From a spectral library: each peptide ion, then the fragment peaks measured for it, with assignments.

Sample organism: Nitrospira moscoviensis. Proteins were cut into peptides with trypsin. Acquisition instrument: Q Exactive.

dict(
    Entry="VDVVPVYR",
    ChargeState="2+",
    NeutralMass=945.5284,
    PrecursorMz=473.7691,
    masses=[70.0655, 72.0812, 86.0966, 88.0395, 112.0867, 120.0804, 136.0750, 143.1172, 158.0916, 169.0961, 169.1325, 171.1119, 171.1482, 175.1180, 183.1114, 185.1640, 187.1067, 187.1435, 197.1277, 199.1435, 200.1382, 213.1587, 215.1015, 267.6537, 268.1624, 269.1232, 286.1749, 287.1330, 304.1598, 314.1692, 321.1535, 338.1796, 457.2397, 517.2736, 534.3007, 633.3694, 665.3207, 732.4365, 736.3585, 847.4626],
    heights=[10, 100, 31, 4, 3, 2, 3, 3, 3, 6, 4, 2, 6, 25, 3, 20, 11, 2, 6, 2, 12, 7, 26, 8, 3, 3, 5, 3, 14, 18, 6, 3, 2, 5, 48, 10, 4, 11, 13, 6],
    ann=["imm. P", "imm. V", "", "imm. D", "imm. R-NH3", "", "imm. Y", "", "y_1-NH3", "", "internal-VP-CO", "", "internal-VV-CO", "y_1", "", "", "a_2", "", "internal-VP", "internal-VV", "", "", "b_2", "y_4²⁺", "", "", "a_3", "", "", "b_3", "y_2-NH3", "y_2", "", "y_4-NH3", "y_4", "y_5", "", "y_6", "", "y_7"]
)
Confidence: secure, 99%

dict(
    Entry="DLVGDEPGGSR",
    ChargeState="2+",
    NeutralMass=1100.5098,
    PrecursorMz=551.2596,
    masses=[84.0448, 84.0811, 86.0965, 86.1014, 91.0574, 102.0548, 129.0658, 129.1012, 149.0445, 167.0542, 168.0551, 175.1178, 183.1111, 201.1221, 221.0827, 225.0413, 227.0199, 229.1163, 239.0932, 241.0916, 258.1059, 272.1234, 281.0874, 295.1021, 296.1016, 299.0593, 355.0661, 359.0251, 369.1178, 416.2604, 473.2446, 519.2841, 602.2842, 616.3316, 634.3103, 717.3148, 730.3739, 774.3320, 843.4509, 873.3902],
    heights=[7, 4, 27, 4, 9, 4, 6, 5, 9, 37, 5, 15, 4, 60, 15, 44, 7, 39, 100, 4, 4, 7, 4, 16, 9, 34, 5, 4, 10, 5, 30, 4, 13, 5, 4, 5, 6, 32, 4, 12],
    ann=["imm. E-H2O", "", "imm. L/I", "", "", "imm. E", "", "", "", "", "", "y_1", "", "a_2", "", "", "", "b_2", "", "", "", "internal-VGD", "", "", "", "", "", "", "", "", "y_5", "", "y_6", "", "", "y_7", "", "y_8", "", ""]
)
Confidence: secure, 99%

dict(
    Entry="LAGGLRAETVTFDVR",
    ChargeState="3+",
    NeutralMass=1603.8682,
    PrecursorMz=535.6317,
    masses=[120.0812, 129.1026, 130.0868, 136.0761, 143.1176, 147.1131, 149.0457, 157.1339, 158.0931, 159.0916, 167.0557, 171.1125, 173.1285, 175.1195, 185.1291, 187.1443, 199.1807, 201.1232, 207.1131, 215.1389, 218.1503, 221.1287, 239.0949, 257.1610, 274.1878, 281.0514, 299.0624, 344.9767, 359.0297, 415.0370, 560.3037, 637.3340, 710.8812, 711.3853, 746.4019, 837.4493, 869.4836, 1037.5261, 1147.5776, 1218.6125],
    heights=[12, 35, 5, 15, 3, 10, 5, 33, 5, 5, 12, 4, 4, 22, 15, 4, 3, 3, 3, 5, 3, 3, 5, 6, 100, 6, 56, 5, 8, 16, 4, 12, 14, 14, 14, 3, 4, 3, 19, 12],
    ann=["imm. F", "", "", "", "internal-GL-CO", "", "", "a_2", "y_1-NH3", "", "", "internal-GL", "internal-TV-CO", "y_1", "b_2", "", "", "internal-TV", "", "", "", "", "", "y_2-NH3", "y_2", "", "", "", "", "", "", "y_5", "y_13²⁺", "y_13²⁺ 13C", "y_14²⁺", "y_7", "b_9", "y_9", "", ""]
)
Confidence: secure, 99%

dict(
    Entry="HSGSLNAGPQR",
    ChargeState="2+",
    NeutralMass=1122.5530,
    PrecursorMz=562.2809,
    masses=[83.0608, 84.0810, 92.9035, 109.7859, 110.0710, 117.5806, 129.1018, 134.3317, 147.1120, 152.0822, 153.5737, 158.0923, 159.0916, 175.1179, 179.0912, 180.0765, 197.1024, 207.0863, 225.0968, 234.0979, 265.5526, 338.1027, 344.1696, 369.1471, 440.2253, 457.2464, 528.2828, 544.2780, 553.2764, 603.2911, 642.3229, 755.4203, 838.4222, 842.4410, 899.4583, 968.4834, 986.4926, 996.4753, 997.4647],
    heights=[3, 3, 3, 2, 100, 3, 4, 2, 2, 3, 4, 3, 5, 13, 4, 3, 6, 4, 24, 3, 2, 3, 4, 2, 3, 4, 5, 2, 13, 3, 4, 3, 2, 4, 16, 3, 24, 5, 3],
    ann=["", "", "", "", "imm. H", "", "", "", "", "", "", "y_1-NH3", "", "y_1", "", "", "a_2", "b_2-H2O", "b_2", "", "", "", "", "b_4", "y_4-NH3", "y_4", "y_5", "", "precursor-H2O²⁺", "", "y_6", "", "", "y_8", "y_9", "y_10-H2O", "y_10", "", ""]
)
Confidence: secure, 99%